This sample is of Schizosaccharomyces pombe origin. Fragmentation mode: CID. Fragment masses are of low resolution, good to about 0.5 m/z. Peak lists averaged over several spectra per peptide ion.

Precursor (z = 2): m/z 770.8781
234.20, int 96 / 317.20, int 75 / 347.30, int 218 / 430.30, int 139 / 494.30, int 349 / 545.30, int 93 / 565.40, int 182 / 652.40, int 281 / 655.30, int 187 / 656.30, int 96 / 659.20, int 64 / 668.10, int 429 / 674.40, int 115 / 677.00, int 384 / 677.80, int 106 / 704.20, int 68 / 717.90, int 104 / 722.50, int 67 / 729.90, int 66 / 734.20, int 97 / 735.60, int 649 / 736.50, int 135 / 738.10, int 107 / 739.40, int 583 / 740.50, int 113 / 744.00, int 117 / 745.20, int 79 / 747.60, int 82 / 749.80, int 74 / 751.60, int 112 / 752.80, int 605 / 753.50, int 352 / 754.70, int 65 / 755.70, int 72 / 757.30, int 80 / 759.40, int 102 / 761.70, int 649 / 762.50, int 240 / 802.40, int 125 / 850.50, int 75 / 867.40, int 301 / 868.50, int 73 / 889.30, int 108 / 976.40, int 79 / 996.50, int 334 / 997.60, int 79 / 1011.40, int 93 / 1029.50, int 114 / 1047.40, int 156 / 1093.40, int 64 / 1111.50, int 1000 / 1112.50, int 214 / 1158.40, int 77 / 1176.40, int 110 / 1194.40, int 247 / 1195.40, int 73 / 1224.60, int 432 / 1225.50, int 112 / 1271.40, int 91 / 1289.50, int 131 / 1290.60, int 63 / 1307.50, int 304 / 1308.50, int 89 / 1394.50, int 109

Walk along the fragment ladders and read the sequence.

In neutral form, the 2+ precursor at m/z 770.8781 has a mass of 1539.742 Da.

Take water plus a proton (19.018) as the start and read the y series from the C-terminus:
y2 234.20: +215.18 = a gap that may be K/Q + S, or N + T (this step gives no order)
y3 347.30: +113.10 = L/I
y4 494.30: +147.00 = F
y5 565.40: +71.10 = A
y6 652.40: +87.00 = S
y7 739.40: +87.00 = S
y8 867.40: +128.00 = K/Q
y9 996.50: +129.10 = E
y10 1111.50: +115.00 = D
y11 1224.60: +113.10 = L/I
Mass difference, last y ion to MH+: 316.15 = residues left unassigned

Reading from the N-terminal end, the b series starts at a proton (1.007):
b? 317.20: +316.19 = residues left unassigned
b? 430.30: +113.10 = L/I
b? 545.30: +115.00 = D
b? 674.40: +129.10 = E
b? 802.40: +128.00 = K/Q
b? 889.30: +86.90 = S
b? 976.40: +87.10 = S
b? 1047.40: +71.00 = A
b? 1194.40: +147.00 = F
b? 1307.50: +113.10 = L/I
b? 1394.50: +87.00 = S
The gap from the last b ion to the whole peptide (MH+, less water) is 128.24, which corresponds to K/Q

The steps fix [316.19 Da]LDE(K/Q)SSAFLS(K/Q), where a mass stands for residues that they leave open. L stands for leucine or isoleucine, which have the same mass.

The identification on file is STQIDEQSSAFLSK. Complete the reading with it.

The gap of 316.19 is STQ, calculated 316.138.
The whole peptide comes to 1539.742 Da, against 1539.742 measured.

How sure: 99%
Fragment ions:
ion	m/z
y2	234.20
y3	347.30
y4	494.30
y5	565.40
y6	652.40
y7	739.40
y8	867.40
y9	996.50
y10	1111.50
y11	1224.60
y12++	677.00
b3	317.20
b4	430.30
b5	545.30
b6	674.40
b7	802.40
b8	889.30
b9	976.40
b10	1047.40
b11	1194.40
b12	1307.50
b13	1394.50
y7-NH3	722.50
y8-NH3	850.50
y10-H2O	1093.40
b10-H2O	1029.50
precursor-H2O++	761.70
y7 13C	740.50
y8 13C	868.50
y9 13C	997.60
y10 13C	1112.50
b11 13C	1195.40
y11 13C	1225.50
b12 13C	1308.50